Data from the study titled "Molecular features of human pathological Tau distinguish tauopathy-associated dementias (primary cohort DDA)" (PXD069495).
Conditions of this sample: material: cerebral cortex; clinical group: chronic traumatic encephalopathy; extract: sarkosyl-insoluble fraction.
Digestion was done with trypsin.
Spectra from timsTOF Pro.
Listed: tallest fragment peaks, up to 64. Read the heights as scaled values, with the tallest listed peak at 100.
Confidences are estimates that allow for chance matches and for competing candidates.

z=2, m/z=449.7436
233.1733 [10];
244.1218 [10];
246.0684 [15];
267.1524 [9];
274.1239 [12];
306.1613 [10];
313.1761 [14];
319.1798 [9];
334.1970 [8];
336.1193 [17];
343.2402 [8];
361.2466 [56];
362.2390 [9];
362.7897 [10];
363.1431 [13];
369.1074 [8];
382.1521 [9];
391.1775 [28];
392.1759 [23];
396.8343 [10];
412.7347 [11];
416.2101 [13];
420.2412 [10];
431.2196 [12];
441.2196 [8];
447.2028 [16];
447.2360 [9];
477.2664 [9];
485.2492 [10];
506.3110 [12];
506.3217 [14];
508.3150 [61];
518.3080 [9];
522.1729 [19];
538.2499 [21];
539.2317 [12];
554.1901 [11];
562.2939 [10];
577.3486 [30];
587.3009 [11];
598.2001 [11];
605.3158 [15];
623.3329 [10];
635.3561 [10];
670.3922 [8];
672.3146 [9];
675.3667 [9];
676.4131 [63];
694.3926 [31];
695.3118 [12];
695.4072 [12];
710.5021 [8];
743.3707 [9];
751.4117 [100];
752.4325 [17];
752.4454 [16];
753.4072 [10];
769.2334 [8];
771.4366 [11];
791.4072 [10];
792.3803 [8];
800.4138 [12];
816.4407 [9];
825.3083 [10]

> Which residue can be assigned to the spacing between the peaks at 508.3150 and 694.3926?
The two peaks differ by 186.0776; this matches tryptophan (W), residue mass 186.0793.

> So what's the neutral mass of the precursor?
Multiplying (m/z − 1.00728) by 2 gives a neutral mass of 897.473 Da.

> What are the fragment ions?
361.25 -> y3 +LTK | 508.32 -> y4 +F | 694.39 -> y5 +W | 751.41 -> y6 +G | 391.18 -> b3 +FGW | 538.25 -> b4 +F | 343.24 -> y3-18

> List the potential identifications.
1. FGWFLTK [0.90]